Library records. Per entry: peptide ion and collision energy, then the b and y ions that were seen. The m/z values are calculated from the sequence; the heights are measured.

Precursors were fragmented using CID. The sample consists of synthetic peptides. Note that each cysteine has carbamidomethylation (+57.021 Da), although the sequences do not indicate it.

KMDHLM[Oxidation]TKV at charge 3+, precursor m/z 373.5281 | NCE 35
118.086 31 y1
174.118 1 y3^2
188.088 1 b3^2
246.181 10 y2
256.618 31 b4^2
260.143 7 b2
304.178 337 y5^2
313.160 46 b5^2
372.707 4 y6^2
375.170 1 b3
386.678 8 b6^2
430.221 178 y7^2
437.202 54 b7^2
494.264 135 y4
495.741 999 y8^2
512.229 99 b4
607.348 40 y5
625.313 5 b5
744.407 6 y6
772.348 4 b6
859.434 2 y7
873.396 8 b7

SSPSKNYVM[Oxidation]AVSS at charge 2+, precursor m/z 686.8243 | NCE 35
193.082 4 y2
272.124 3 b3
292.150 10 y3
301.151 19 b6^2
359.156 21 b4
363.187 14 y4
432.217 16 b8^2
487.251 45 b5
505.734 51 b9^2
510.223 51 y5
541.253 604 b10^2
551.266 12 y10^2
590.787 999 b11^2
599.792 662 y11^2
601.294 40 b6
609.291 33 y6
634.303 497 b12^2
643.308 47 y12^2
764.357 32 b7
772.355 14 y7
863.426 63 b8
886.398 13 y8
1010.461 43 b9
1014.492 4 y9
1081.498 73 b10
1101.525 4 y10
1180.567 78 b11
1198.577 13 y11
1267.599 1 b12

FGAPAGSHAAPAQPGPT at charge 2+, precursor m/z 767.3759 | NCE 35
217.118 19 y2
274.140 15 y3
276.134 1 b3
363.172 1 b8^2
371.193 473 y4
373.187 2 b4
434.209 1 b10^2
444.224 5 b5
482.735 1 b11^2
499.251 25 y5
501.246 2 b6
517.257 1 y11^2
570.288 4 y6
581.286 1 y13^2
582.283 10 b13^2
588.278 2 b7
629.812 66 y14^2
630.810 27 b14^2
659.320 43 b15^2
665.331 11 y15^2
667.341 327 y7
693.842 2 y16^2
707.847 32 b16^2
725.337 11 b8
738.378 24 y8
796.374 27 b9
809.415 6 y9
867.411 427 b10
946.474 8 y10
964.464 8 b11
1033.506 3 y11
1035.501 67 b12
1090.528 12 y12
1161.565 2 y13
1163.559 999 b13
1258.617 5 y14
1260.612 2 b14
1317.633 50 b15

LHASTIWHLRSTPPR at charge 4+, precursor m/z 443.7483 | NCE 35
161.597 6 b3^2
175.119 24 y1
185.116 74 y3^2
205.113 13 b4^2
238.473 2 y6^3
251.150 454 b2
272.172 25 y2
276.168 15 y7^3
279.156 8 y5^2
312.179 16 b6^2
316.168 13 b8^3
321.854 226 y8^3
322.187 226 b3
357.206 85 y6^2
369.224 77 y3
383.881 300 y9^3
405.219 57 b7^2
405.896 131 b10^3
409.219 26 b4
413.748 310 y7^2
421.575 90 y10^3
434.907 882 b11^3
455.258 95 y11^3
468.590 70 b12^3
470.272 17 y4
473.748 66 b8^2
482.278 714 y8^2
500.941 19 b13^3
510.267 125 b5
530.290 23 b9^2
533.291 29 b14^3
557.304 47 y5
575.317 999 y9^2
623.351 174 b6
631.859 146 y10^2
682.383 138 y11^2
702.381 12 b12^2
713.405 55 y6
725.899 40 y12^2
761.418 4 y13^2
799.434 4 b14^2
809.430 24 b7
946.489 1 b8